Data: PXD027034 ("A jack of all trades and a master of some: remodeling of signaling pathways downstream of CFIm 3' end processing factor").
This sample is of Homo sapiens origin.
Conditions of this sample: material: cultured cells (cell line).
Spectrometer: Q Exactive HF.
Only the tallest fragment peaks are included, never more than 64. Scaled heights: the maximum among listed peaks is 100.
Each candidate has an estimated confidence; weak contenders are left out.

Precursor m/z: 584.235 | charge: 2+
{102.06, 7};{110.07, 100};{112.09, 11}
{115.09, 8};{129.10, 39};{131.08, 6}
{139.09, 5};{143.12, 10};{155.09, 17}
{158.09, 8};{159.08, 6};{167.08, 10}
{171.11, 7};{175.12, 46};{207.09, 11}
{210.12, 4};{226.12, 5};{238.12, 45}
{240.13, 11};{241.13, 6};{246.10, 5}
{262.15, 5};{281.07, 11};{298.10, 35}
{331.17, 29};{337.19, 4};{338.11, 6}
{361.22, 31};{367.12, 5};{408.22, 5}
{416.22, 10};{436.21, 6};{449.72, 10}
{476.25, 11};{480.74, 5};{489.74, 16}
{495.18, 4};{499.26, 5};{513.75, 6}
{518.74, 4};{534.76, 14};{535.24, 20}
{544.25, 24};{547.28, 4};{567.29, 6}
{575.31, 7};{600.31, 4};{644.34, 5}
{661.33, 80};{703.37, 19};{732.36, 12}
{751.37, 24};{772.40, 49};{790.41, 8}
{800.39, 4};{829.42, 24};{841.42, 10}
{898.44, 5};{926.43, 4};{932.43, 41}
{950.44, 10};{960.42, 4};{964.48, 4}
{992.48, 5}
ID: HC[Carbamidomethyl]S[Phospho]QVDSVR
Est. probability: 99%
Other candidates: none
Modifications: carbamidomethylation on C2 and phosphorylation on S3; Calculated mass: 1166.4540 Da; Intensity explained: 40%; Bond coverage: 6 of 8; From protein: Src substrate cortactin (CTTN, Q14247); Residues: 111-119; Species: Homo sapiens; Stretches of unproven order: H1-C2, S7-V8
Assigned peaks:
- Imm-H, 110.07
- Imm-R-NH3, 112.09
- y1-NH3+, 158.09
- y1+, 175.12
- b2+, 298.10
- y3+, 361.22
- b3-H3PO4+, 367.12
- y4+, 476.25
- b4-H3PO4+, 495.18
- precursor-H3PO4++, 535.24
- y5+, 575.31
- y6+, 703.37
- y7-H3PO4+, 772.40
- y8-H3PO4+, 932.43